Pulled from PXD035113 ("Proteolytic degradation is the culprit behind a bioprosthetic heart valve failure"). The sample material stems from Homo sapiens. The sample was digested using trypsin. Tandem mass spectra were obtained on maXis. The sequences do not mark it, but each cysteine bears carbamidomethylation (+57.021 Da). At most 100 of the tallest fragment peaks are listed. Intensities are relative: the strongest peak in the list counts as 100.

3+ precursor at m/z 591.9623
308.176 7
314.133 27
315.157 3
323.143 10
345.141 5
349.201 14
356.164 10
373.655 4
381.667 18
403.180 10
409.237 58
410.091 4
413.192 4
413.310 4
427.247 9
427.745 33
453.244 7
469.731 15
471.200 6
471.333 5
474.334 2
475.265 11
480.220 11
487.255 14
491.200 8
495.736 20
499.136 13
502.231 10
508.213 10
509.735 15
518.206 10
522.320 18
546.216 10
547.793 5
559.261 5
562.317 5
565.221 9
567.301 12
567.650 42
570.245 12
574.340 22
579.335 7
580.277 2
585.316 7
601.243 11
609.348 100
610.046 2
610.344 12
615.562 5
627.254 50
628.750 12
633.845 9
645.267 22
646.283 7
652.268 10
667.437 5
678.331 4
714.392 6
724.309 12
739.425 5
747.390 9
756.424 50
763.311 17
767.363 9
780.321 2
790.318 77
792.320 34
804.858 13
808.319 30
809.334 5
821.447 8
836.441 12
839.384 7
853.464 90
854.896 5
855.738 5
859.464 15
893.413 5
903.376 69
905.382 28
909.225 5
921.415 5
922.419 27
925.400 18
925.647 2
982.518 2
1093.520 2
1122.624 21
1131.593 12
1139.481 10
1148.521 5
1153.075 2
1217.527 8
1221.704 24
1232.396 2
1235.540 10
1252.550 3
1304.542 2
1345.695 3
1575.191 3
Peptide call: QDTYHYLPFSLPHR
Probability correct: 99%
Chemical formula: C83H116N22O22; Calculated monoisotopic mass: 1772.8635 Da; Matched intensity: 43%; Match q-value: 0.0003; Protein match: Clusterin (CLU, P10909); Residues: 201-214; Cleavage: one end was not made by the enzyme; Residues whose order the peaks leave open: Q1-T3, P12-R14
Fragment annotation: 314.133 is b5-18(2+); 323.143 is b5(2+); 345.141 is b3; 409.237 is y3; 427.247 is y7(2+); 475.265 is y8-17(2+); 508.213 is b4; 509.735 is b8(2+); 522.320 is y4; 609.348 is y5; 627.254 is b5-18; 633.845 is y10(2+); 645.267 is b5; 756.424 is y6; 790.318 is b6-18; 808.319 is b6; 836.441 is y7-17; 853.464 is y7; 921.415 is b7; 1148.521 is b9-17; 1235.540 is b10-17; 1252.550 is b10